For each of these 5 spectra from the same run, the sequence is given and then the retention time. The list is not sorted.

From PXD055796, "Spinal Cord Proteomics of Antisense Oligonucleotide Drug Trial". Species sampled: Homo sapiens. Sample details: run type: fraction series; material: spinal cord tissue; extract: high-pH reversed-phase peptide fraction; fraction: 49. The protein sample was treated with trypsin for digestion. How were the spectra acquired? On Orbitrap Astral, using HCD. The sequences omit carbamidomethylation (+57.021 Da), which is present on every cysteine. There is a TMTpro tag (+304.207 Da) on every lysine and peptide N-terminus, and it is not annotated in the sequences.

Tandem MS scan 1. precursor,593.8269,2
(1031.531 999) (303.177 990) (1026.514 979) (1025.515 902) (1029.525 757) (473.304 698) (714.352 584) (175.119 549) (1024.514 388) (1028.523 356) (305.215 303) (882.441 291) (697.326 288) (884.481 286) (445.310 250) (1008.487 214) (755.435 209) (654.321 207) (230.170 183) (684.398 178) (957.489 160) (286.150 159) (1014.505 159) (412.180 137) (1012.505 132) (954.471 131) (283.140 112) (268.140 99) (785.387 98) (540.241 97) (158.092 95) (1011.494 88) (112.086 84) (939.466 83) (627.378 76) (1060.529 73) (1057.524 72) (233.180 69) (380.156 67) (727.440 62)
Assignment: PAPGGAEQR, confident
Fragment ions: 175.119 y1 +R | 303.177 y2 +Q | 714.352 y7 | 785.387 y8 +A | 473.304 b2 +PA | 627.378 b4 +PG | 684.398 b5 +G | 755.435 b6 +A | 884.481 b7 +E | 158.092 y1-NH3 | 286.150 y2-NH3 | 697.326 y7-NH3 | 445.310 a2 | 727.440 a6 | 283.140 int. APGG | 412.180 int. PGGAE | 540.241 int. PGGAEQ | 112.086 imm R-NH3 | 305.215 intact tag
RT: 1.5 min

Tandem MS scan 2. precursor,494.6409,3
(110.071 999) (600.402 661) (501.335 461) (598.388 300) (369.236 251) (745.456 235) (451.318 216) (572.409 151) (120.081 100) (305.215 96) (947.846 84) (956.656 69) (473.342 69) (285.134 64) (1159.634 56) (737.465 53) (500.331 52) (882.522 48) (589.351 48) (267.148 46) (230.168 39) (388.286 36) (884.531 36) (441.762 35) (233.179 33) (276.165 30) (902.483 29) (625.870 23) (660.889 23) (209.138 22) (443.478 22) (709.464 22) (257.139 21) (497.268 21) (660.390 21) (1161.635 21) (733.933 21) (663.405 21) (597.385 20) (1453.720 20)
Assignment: PVVHFFK, confident
Fragment ions: 451.318 y1 +K | 598.388 y2 +F | 745.456 y3 +F | 882.522 y4 +H | 441.762 y4(2+) | 501.335 b2 +PV | 600.402 b3 +V | 737.465 b4 +H | 369.236 b4(2+) | 884.531 b5 +F | 473.342 a2 | 572.409 a3 | 709.464 a4 | 257.139 int. HF-CO | 285.134 int. HF | 110.071 imm H | 120.081 imm F | 305.215 intact tag
RT: 7.3 min

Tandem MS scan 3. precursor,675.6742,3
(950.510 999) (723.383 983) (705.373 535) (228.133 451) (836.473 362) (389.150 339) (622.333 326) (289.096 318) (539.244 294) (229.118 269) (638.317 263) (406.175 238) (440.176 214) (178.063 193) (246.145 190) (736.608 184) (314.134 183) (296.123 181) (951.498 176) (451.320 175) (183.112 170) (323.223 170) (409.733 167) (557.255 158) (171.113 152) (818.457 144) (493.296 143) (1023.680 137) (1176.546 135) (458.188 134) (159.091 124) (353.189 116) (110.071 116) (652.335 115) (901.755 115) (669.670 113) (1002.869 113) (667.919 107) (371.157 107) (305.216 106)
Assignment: TSETINPTDGSVICQV, confident
Fragment ions: 246.145 y2 +QV | 406.175 y3 +C | 493.296 b2 +TS | 622.333 b3 +E | 723.383 b4 +T | 836.473 b5 +I | 950.510 b6 +N | 228.133 y2-H2O | 229.118 y2-NH3 | 389.150 y3-NH3 | 818.457 b5-H2O | 669.670 precursor-H2O(3+) | 289.096 int. CQ | 296.123 int. PTD-H2O | 314.134 int. PTD | 371.157 int. PTDG | 458.188 int. PTDGS | 557.255 int. PTDGSV | 305.216 intact tag
RT: 8.9 min

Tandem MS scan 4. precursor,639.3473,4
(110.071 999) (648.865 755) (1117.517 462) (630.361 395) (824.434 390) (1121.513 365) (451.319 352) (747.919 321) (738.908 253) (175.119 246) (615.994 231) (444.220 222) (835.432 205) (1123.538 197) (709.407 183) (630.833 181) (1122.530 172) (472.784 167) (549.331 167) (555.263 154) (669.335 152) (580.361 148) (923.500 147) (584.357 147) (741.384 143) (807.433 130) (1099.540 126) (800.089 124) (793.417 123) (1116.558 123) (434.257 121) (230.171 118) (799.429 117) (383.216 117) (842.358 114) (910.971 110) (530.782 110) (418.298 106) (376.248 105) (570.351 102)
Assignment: EKTEAEPTHVN[Deamidated]EEK, confident
Fragment ions: 451.319 y1 +K | 580.361 y2 +E | 709.407 y3 +E | 824.434 y4 +N[Deamidated] | 923.500 y5 +V | 530.782 y6(2+) +H | 434.257 b1 +E | 648.865 b6(2+) | 747.919 b8(2+) +PT | 615.994 b11(3+) +HVN[Deamidated] | 738.908 b8-H2O(2+) | 807.433 b9-H2O(2+) | 110.071 imm H
RT: 1.8 min

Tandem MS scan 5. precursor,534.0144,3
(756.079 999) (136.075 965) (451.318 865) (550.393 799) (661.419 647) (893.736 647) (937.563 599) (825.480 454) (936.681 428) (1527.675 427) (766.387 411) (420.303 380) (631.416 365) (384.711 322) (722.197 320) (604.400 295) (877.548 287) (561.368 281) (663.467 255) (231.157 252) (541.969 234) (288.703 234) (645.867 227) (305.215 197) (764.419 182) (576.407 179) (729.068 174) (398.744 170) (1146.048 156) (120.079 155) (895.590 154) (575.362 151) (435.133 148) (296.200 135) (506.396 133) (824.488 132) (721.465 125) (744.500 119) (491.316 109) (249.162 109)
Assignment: VSIGYLLVK, confident
Fragment ions: 451.318 y1 +K | 550.393 y2 +V | 663.467 y3 +L | 491.316 b2 +VS | 604.400 b3 +I | 661.419 b4 +G | 824.488 b5 +Y | 937.563 b6 +L | 576.407 a3 | 136.075 imm Y | 305.215 intact tag
RT: 12.8 min